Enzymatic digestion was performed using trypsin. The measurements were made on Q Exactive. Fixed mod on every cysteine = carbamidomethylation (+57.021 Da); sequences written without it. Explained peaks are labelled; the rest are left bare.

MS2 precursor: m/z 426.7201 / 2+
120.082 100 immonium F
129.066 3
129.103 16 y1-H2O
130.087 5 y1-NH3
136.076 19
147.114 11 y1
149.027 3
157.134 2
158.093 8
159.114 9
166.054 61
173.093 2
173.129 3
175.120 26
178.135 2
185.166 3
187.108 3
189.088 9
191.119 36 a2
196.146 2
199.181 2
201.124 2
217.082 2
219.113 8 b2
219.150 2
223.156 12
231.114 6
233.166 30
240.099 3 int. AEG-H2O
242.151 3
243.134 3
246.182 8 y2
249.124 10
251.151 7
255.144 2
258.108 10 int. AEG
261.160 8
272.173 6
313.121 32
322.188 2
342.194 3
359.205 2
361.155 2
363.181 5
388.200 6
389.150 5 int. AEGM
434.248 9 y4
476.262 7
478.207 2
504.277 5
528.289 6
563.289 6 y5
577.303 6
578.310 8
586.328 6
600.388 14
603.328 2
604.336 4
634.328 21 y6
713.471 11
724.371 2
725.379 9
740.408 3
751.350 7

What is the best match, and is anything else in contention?
AFAEGMVK - firm